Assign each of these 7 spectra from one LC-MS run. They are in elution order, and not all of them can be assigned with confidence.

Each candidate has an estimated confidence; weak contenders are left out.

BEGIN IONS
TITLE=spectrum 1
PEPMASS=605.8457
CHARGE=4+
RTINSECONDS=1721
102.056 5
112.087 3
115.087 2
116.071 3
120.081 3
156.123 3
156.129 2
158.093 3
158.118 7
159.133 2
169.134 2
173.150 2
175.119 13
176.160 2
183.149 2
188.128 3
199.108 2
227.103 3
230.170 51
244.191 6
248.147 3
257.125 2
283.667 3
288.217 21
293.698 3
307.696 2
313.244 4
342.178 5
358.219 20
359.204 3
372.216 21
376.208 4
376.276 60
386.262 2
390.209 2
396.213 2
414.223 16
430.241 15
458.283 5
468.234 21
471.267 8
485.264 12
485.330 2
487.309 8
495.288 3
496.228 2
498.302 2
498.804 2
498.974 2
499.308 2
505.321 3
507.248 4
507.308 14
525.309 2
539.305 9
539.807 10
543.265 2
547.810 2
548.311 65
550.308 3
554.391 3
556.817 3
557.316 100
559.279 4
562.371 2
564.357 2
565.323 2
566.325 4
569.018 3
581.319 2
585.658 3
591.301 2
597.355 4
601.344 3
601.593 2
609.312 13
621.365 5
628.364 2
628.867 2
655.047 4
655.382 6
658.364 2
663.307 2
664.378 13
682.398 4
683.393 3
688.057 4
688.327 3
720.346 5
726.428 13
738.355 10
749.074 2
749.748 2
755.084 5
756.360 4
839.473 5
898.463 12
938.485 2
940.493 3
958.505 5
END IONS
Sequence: (+229.16)-RK(+100.02)EPEPVK(+229.16)PLEEAPSR - fair
Labelled peaks: 102.056 imm E, 112.087 imm R-17, 158.093 y1-17, 175.119 y1, 230.170 tag ion, 307.696 b2^2, 342.178 y3-17, 359.204 y3, 372.216 b3^2, 430.241 y4, 485.264 b5^2, 559.279 y5, 597.355 b2-17, 601.344 parent-18^4, 601.593 parent-17^4, 621.365 b11^3, 628.364 y9^2, 628.867 y9^2+i, 664.378 b12^3, 688.057 b13^3, 688.327 y6, 726.428 y11^2, 839.473 y13^2, 898.463 y8

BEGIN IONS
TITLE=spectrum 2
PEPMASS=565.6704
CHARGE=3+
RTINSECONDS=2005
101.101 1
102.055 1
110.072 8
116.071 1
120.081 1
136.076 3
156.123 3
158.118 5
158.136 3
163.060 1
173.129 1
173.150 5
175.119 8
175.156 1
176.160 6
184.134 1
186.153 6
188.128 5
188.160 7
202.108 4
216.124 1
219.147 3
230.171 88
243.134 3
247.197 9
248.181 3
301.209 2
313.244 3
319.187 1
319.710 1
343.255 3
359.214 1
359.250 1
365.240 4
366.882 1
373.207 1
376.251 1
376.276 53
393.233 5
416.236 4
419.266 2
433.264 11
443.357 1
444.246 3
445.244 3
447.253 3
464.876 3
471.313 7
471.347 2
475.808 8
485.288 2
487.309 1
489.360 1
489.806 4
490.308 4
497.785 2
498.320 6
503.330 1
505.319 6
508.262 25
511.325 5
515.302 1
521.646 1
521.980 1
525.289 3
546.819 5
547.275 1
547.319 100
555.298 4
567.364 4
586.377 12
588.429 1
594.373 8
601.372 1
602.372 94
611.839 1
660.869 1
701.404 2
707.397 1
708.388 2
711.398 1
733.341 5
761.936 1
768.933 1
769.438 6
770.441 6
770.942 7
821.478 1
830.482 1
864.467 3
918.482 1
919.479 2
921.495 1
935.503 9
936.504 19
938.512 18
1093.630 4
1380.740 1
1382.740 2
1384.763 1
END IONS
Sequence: (+229.16)-YDK(+229.16)IDPEK(+229.16) - firm
Modified residues: a TMT 6/10/11-plex tag on the N-terminus, a TMT 6/10/11-plex tag on K3 and a TMT 6/10/11-plex tag on K8
Elemental formula: C69[13C]12H130N13[15N]3O22
Precursor error: +2.0 ppm
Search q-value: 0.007
Labelled peaks: 102.055 imm E, 136.076 imm Y, 230.171 tag ion, 359.250 y1-17, 365.240 a1, 376.276 y1, 393.233 b1, 433.264 b3^2, 443.357 K(+229.16)I-28 internal, 471.347 K(+229.16)I internal, 487.309 y2-18, 489.806 b4^2, 490.308 b4^2+i, 505.319 y2, 508.262 b2, 547.319 b5^2, 586.377 DK(+229.16)I internal, 594.373 y6^2, 602.372 y3, 701.404 DK(+229.16)ID internal, 830.482 y5, 1093.630 b5

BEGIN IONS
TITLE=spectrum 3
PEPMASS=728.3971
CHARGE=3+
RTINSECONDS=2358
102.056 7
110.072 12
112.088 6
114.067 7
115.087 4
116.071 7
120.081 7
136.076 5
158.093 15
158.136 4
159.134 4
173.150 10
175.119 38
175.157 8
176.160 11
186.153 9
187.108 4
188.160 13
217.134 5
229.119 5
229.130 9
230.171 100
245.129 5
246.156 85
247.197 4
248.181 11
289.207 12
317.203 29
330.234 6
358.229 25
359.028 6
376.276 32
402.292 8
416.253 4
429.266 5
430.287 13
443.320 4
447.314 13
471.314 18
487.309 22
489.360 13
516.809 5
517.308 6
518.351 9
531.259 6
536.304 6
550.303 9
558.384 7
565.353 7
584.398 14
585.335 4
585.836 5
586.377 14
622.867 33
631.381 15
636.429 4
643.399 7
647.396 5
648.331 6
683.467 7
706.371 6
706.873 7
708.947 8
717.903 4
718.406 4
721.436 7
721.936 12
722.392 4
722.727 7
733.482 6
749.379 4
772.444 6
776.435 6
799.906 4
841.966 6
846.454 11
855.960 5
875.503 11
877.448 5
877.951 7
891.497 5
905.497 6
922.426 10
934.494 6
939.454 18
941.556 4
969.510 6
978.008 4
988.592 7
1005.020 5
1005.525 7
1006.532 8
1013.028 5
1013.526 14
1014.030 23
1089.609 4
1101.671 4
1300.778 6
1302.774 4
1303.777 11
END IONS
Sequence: (+229.16)-SLGVGEK(+229.16)DW(+3.99)TSSVEAR - good
Modified residues: a TMT 6/10/11-plex tag on the N-terminus, a TMT 6/10/11-plex tag on K7 and oxidation to kynurenine on W9
Elemental formula: C88[13C]8H157N23[15N]2O32
Precursor error: +2.7 ppm
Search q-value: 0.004
Labelled peaks: 102.056 imm E, 112.088 imm R-17, 158.093 y1-17, 175.119 y1, 229.130 y2-17, 230.171 tag ion, 246.156 y2, 289.207 a1, 317.203 b1, 402.292 a2, 430.287 b2, 487.309 b3, 558.384 a4, 565.353 b7^2, 586.377 b4, 622.867 b8^2, 643.399 b5, 648.331 y6, 706.371 y10^2, 706.873 y10^2+i, 717.903 b9^2, 718.406 b9^2+i, 722.392 parent-18^3, 722.727 parent-17^3, 749.379 y7, 772.444 b6, 846.454 b12-18^2, 877.448 y14^2, 877.951 y14^2+i, 922.426 y8-17, 939.454 y8, 969.510 b14^2

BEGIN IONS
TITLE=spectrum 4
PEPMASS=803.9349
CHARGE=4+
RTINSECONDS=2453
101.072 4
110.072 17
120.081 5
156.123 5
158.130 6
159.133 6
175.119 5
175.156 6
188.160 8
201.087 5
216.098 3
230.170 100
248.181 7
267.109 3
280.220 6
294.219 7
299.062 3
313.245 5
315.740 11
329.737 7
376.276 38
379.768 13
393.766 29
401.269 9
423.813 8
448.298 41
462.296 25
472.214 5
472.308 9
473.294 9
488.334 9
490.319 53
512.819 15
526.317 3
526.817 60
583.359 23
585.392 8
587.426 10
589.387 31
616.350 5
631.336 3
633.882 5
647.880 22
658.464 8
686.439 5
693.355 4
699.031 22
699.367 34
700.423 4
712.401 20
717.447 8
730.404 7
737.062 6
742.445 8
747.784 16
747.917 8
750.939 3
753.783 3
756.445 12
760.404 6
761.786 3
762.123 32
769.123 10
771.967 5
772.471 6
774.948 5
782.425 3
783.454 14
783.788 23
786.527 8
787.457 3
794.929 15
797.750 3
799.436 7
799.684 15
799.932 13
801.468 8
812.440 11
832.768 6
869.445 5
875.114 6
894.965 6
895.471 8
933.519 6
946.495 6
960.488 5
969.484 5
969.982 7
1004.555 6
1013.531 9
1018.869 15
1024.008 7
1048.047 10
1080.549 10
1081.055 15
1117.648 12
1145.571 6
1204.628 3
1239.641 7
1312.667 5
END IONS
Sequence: (+229.16)-K(+229.16)AQHELEEAEERADIAESQVNK(+229.16) isolated at M+1 - firm
Modified residues: a TMT 6/10/11-plex tag on the N-terminus, a TMT 6/10/11-plex tag on K1 and a TMT 6/10/11-plex tag on K22
Elemental formula: C128[13C]12H230N35[15N]3O47
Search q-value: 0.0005
Labelled peaks: 101.072 imm Q, 110.072 imm H, 201.087 EA internal, 216.098 SQ internal, 230.170 tag ion, 267.109 HE internal, 294.219 b1^2, 329.737 b2^2, 376.276 y1, 393.766 b3^2, 462.296 b4^2, 472.214 ERAD internal, 472.308 y2-18, 473.294 y2-17, 490.319 y2, 526.817 b5^2, 583.359 b6^2, 587.426 b1, 589.387 y3, 647.880 b7^2, 658.464 b2, 699.031 b14^3, 699.367 b14^3+i, 700.423 y4-17, 712.401 b8^2, 717.447 y4, 730.404 y11^2, 747.917 b9^2, 760.404 b16^3, 786.527 b3, 787.457 y5-17, 794.929 y12^2, 799.436 parent-17^4, 799.684 parent-17^4+i, 799.932 parent-17^4+2i, 812.440 b10^2, 875.114 b19^3, 894.965 y14^2, 895.471 y14^2+i, 933.519 y6, 946.495 b12-17^2, 1004.555 y7, 1024.008 y16^2, 1048.047 b14^2, 1080.549 y17^2, 1081.055 y17^2+i, 1117.648 y8, 1204.628 b17^2, 1239.641 b18-17^2

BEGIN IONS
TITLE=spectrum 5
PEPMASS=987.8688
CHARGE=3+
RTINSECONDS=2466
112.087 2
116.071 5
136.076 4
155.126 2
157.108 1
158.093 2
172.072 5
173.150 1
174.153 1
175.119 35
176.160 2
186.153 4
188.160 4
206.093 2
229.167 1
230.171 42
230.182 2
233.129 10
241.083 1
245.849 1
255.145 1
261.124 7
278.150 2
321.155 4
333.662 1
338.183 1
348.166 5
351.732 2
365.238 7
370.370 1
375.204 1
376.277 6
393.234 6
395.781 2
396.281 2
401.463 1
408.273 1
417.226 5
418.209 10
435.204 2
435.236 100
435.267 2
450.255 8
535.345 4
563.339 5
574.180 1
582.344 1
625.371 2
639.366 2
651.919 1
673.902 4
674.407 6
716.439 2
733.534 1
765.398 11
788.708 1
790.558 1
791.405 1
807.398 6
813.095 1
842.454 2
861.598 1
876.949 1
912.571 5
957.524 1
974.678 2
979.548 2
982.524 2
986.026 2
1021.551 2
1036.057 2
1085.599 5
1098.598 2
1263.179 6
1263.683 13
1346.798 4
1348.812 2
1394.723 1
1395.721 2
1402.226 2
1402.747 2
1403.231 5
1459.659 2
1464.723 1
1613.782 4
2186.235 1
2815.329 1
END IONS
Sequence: (+229.16)-YGISDEC(+57.02)K(+229.16)SDK(+229.16)VVIQDPYR isolated at M+2 - firm
Modified residues: a TMT 6/10/11-plex tag on the N-terminus, carbamidomethylation on C7, a TMT 6/10/11-plex tag on K8 and a TMT 6/10/11-plex tag on K11
Elemental formula: C122[13C]12H214N29[15N]3O40S
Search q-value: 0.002
Labelled peaks: 112.087 imm R-17, 136.076 imm Y, 157.108 y1-18, 158.093 y1-17, 175.119 y1, 230.171 tag ion, 233.129 PY-28 internal, 261.124 PY internal, 321.155 y2-17, 338.183 y2, 365.238 a1, 393.234 b1, 417.226 y3-18, 418.209 y3-17, 435.236 y3, 450.255 b2, 535.345 a3, 563.339 b3, 673.902 y9^2, 674.407 y9^2+i, 765.398 b5, 791.405 y6, 807.398 b10^2, 986.026 b11^2, 1263.179 b16^2, 1263.683 b16^2+i, 1346.798 y9, 1613.782 b10

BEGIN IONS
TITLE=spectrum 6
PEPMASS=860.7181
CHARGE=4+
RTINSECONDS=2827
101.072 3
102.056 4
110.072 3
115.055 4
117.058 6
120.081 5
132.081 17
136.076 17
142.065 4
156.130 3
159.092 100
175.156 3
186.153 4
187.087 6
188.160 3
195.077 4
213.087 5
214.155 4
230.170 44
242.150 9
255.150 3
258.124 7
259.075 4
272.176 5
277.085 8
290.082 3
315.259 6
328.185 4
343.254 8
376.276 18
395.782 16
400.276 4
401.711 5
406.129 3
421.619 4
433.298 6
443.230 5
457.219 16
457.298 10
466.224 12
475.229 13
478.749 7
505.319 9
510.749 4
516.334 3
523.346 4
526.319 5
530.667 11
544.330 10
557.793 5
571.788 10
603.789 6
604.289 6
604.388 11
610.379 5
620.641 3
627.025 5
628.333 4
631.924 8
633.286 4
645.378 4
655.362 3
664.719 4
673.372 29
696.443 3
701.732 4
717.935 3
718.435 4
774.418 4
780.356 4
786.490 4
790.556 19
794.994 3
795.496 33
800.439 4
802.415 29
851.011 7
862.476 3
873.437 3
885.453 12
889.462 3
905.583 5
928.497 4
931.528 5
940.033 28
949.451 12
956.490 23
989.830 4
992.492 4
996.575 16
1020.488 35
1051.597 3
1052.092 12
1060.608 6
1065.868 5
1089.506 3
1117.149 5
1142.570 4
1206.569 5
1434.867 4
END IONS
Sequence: (+229.16)-IGGSEEM(+15.99)AWLQIC(+57.02)EPTEK(+229.16)DK(+229.16)GK(+229.16) isolated at M+1 - firm
Modified residues: a TMT 6/10/11-plex tag on the N-terminus, oxidation on M7, carbamidomethylation on C13, a TMT 6/10/11-plex tag on K18, a TMT 6/10/11-plex tag on K20 and a TMT 6/10/11-plex tag on K22
Elemental formula: C139[13C]16H252N32[15N]4O46S2
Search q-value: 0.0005
Labelled peaks: 101.072 imm Q, 102.056 imm E, 159.092 imm W, 214.155 LQ-28 internal, 230.170 tag ion, 242.150 LQ internal, 258.124 AW internal, 259.075 EM(+15.99)-18 internal, 277.085 EM(+15.99) internal, 290.082 C(+57.02)E internal, 315.259 a1, 343.254 b1, 376.276 y1, 395.782 y3^2, 400.276 b2, 406.129 EEM(+15.99) internal, 421.619 y5^3, 433.298 y2, 457.298 b3, 516.334 a4, 526.319 b4-18, 530.667 y8^3, 544.330 b4, 627.025 y10^3, 631.924 y5^2, 645.378 a5, 655.362 b5-18, 664.719 y11^3, 673.372 b5, 696.443 y6^2, 774.418 a6, 786.490 y8-18^2, 790.556 y3, 795.496 y8^2, 800.439 PTEK(+229.16)D internal, 802.415 b6, 851.011 y9-18^2, 885.453 b7-64, 905.583 y4, 931.528 y10-17^2, 940.033 y10^2, 949.451 b7, 956.490 b8-64, 992.492 a8, 996.575 y11^2, 1020.488 b8, 1051.597 y12-18^2, 1052.092 y12-17^2, 1060.608 y12^2, 1117.149 y13^2, 1142.570 b9-64, 1206.569 b9

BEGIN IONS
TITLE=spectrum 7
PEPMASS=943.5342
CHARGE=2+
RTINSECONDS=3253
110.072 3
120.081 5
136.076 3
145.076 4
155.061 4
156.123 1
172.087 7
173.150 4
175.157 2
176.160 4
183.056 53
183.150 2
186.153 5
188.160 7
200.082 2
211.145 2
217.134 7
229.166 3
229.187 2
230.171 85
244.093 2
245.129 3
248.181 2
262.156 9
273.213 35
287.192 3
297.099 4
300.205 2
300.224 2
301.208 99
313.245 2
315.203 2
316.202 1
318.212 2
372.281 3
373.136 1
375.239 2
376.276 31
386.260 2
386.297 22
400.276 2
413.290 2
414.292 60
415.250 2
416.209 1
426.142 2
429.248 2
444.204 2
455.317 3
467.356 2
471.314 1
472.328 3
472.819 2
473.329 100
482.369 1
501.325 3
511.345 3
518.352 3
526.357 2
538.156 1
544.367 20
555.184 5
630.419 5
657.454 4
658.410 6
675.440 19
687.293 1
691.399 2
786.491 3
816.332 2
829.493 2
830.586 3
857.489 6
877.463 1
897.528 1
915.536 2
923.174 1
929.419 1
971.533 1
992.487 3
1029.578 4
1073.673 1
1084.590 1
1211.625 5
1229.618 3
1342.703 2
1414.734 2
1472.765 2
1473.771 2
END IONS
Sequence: (+229.16)-VM(+15.99)H(+15.99)ETVRDLAPK(+229.16) - speculative
Labelled peaks: 110.072 imm H, 230.171 tag ion, 376.276 y1, 455.317 y2-18, 473.329 y2, 526.357 y3-18, 544.367 y3, 657.454 y4, 1229.618 b8, 1342.703 b9

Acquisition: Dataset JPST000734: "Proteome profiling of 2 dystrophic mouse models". The sample is from Mus musculus. Conditions of this sample: strain: C57BL/6 background; material: tibialis anterior muscle; health: mixed: healthy and Duchenne muscular dystrophy models; time: 16 weeks of age; multiplexed genotypes: wild type, mdx, mdx52 (3 mice each); fraction: IEF fraction 57. Proteolysis was carried out with trypsin. Fragmentation by HCD; spectra measured on Q Exactive.